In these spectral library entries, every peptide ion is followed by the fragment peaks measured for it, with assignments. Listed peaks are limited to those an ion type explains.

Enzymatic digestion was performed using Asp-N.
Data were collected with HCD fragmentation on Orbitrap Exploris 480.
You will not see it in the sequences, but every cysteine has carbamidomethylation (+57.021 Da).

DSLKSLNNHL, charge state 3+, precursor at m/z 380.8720
173.129	46 = int. SL-CO
175.072	100 = a2
201.123	8 = int. SL
203.066	22 = b2
242.186	14 = int. LK
251.150	9 = y2-H2O
252.109	17 = int. NH
269.161	47 = y2
366.151	14 = int. NNH
366.178	9 = y3-NH3
383.204	25 = y3
404.227	8 = y7-H2O^2
404.720	18 = y7-NH3^2
413.233	40 = y7^2
469.775	8 = y8^2
479.237	8 = y4-H2O
480.220	23 = y4-NH3
497.247	43 = y4
531.277	11 = b5
610.331	17 = y5
679.354	9 = y6-H2O
680.337	29 = y6-NH3
697.364	84 = y6
808.437	8 = y7-NH3
825.459	17 = y7
Est. probability: 99%